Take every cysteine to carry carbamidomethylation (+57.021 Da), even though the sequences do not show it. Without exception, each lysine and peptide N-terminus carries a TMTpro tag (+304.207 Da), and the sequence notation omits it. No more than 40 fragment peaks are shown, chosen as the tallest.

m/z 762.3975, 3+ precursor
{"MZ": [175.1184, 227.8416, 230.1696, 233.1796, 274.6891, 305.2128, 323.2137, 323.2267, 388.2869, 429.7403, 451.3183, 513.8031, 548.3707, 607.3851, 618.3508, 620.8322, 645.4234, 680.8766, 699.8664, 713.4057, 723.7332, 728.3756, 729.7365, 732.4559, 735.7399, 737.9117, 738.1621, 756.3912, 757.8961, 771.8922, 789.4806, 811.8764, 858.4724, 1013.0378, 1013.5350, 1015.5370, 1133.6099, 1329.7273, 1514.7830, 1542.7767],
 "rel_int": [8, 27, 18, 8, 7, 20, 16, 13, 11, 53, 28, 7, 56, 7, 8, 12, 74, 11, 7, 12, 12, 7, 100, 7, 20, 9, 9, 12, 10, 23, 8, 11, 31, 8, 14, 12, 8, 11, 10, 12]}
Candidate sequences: {"SRSPGS(ph)PVGEGTGSPPK": 0.85, "SRS(ph)PGSPVGEGTGSPPK": 0.10}
Modified residues: phosphorylation on S6 | Molecular formula: C82[13C]14H160N23[15N]4O34P | Mass error: -0.1 ppm | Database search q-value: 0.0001 | Protein match: Alpha-adducin (ADD1, P35611) | Order not shown by the fragments: S1-S6, P7-V8, G9-T12
Peak annotations for the first candidate: y1 at 451.3183 | y2 at 548.3707 | y2++ at 274.6891 | y3 at 645.4234 | y3++ at 323.2137 | y4 at 732.4559 | y5 at 789.4806 | y9 at 1133.6099 | y11 at 1329.7273 | b3-NH3 at 618.3508 | b6-H3PO4 at 858.4724 | b6-H3PO4++ at 429.7403 | b10-H3PO4++ at 620.8322 | b12-H3PO4++ at 699.8664 | b13-H3PO4++ at 728.3756 | b14-H3PO4 at 1542.7767 | b14-H3PO4++ at 771.8922 | b14-H2O++ at 811.8764 | a3 at 607.3851 | precursor-H3PO4+++ at 729.7365 | precursor-H2O+++ at 756.3912 | tag ion at 305.2128

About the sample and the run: Organism(s): Homo sapiens. The study identifies TBK1 phosphorylation targets linked to ALS/FTD by comparing isogenic induced pluripotent stem cell lines with different TBK1 genotypes, both as proliferating stem cells and as induced excitatory neurons. Samples were multiplexed with TMTpro 18-plex labels and analysed by phosphoproteomics normalised to protein abundance. Conditions of this sample: method: TMTpro 18-plex, Orbitrap HCD MS2. The digest was prepared with trypsin. Frag. method: HCD.